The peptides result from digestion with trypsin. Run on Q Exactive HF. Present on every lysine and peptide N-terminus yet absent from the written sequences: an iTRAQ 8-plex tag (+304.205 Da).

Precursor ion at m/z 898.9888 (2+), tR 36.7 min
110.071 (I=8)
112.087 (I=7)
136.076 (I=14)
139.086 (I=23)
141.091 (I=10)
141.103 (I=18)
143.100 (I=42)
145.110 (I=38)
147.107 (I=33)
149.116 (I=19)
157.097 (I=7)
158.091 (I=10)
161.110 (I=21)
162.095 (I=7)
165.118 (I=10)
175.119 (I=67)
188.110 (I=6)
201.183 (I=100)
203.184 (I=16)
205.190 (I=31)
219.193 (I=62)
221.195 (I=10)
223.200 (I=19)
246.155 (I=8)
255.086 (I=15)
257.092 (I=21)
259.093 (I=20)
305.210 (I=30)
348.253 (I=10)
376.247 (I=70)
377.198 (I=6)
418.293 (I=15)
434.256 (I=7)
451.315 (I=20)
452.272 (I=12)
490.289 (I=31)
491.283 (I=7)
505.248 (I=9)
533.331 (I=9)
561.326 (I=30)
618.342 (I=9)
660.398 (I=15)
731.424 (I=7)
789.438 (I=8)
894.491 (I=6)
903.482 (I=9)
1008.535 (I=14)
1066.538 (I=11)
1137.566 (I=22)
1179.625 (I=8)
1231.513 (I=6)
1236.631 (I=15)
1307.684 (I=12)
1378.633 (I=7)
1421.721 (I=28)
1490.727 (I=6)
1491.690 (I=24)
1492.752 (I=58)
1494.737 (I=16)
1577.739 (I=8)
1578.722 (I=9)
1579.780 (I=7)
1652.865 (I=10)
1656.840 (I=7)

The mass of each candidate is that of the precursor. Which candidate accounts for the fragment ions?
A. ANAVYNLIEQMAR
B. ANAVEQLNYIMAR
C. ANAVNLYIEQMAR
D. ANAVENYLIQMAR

(D)

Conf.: firm
Ions assigned: 112.09 immonium R-NH3, 136.08 immonium Y, 158.09 y1-NH3+, 175.12 y1+, 246.16 y2+, 305.21 intact tag, 348.25 a1+, 376.25 b1+, 377.20 y3+, 490.29 b2+, 505.25 y4+, 533.33 a3+, 561.33 b3+, 618.34 y5+, 660.40 b4+, 731.42 y6+, 789.44 b5+, 894.49 y7+, 903.48 b6+, 1008.54 y8+, 1066.54 b7+, 1137.57 y9+, 1179.63 b8+, 1236.63 y10+, 1307.68 y11+, 1421.72 y12+